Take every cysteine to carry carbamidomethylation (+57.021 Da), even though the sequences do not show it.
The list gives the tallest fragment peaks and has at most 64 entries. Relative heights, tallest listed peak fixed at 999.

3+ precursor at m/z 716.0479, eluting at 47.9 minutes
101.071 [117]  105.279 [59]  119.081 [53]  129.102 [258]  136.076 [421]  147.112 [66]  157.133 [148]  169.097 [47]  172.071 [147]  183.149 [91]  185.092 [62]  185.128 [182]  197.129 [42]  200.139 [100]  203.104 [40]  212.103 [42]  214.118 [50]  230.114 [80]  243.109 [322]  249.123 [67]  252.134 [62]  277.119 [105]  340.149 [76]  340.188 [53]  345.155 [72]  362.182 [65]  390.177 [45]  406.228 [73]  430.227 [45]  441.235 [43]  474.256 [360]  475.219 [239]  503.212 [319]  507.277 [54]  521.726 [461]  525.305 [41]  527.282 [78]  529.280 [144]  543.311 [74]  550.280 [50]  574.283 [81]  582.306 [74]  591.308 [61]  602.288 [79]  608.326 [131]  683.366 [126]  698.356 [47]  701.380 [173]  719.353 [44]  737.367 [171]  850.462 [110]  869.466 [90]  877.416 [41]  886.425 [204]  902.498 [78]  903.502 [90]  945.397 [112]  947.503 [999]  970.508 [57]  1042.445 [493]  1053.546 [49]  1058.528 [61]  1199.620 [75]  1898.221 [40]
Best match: AKTEIGTPATTQPLETTSTAK
Estimated confidence: confident, 99%
Competing matches: nothing close
Modifications: none | Formula: C91H156N24O35 | Calculated mass: 2145.1165 Da | Precursor error: +2.5 ppm | Matched intensity: 43% | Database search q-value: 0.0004 | Source protein: Protein kinase domain-containing protein (AXG93_4751s1060, A0A176VFW1) | Protein positions: 603-623 | Organism: Marchantia polymorpha
Ions assigned:
* 101.071 = Q immonium
* 129.102 = y1-18
* 147.112 = y1
* 200.139 = b2
* 340.188 = internal PLE
* 406.228 = y4
* 430.227 = b4
* 441.235 = internal PLET
* 474.256 = y9^2+
* 507.277 = y5
* 525.305 = b5-18
* 527.282 = b11-18^2+
* 529.280 = y10-18^2+
* 543.311 = b5
* 608.326 = y6
* 683.366 = b7-18
* 701.380 = b7
* 719.353 = y7-18
* 737.367 = y7
* 850.462 = y8
* 869.466 = b9
* 947.503 = y9
* 970.508 = b10
* 1053.546 = b11-18
* 1058.528 = y10-17
* 1199.620 = b12

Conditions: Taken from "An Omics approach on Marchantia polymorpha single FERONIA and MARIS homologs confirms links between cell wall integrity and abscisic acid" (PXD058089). The origin of the sample is Marchantia polymorpha. Protease: trypsin. Fragment spectra were generated by HCD and measured on Q Exactive Plus.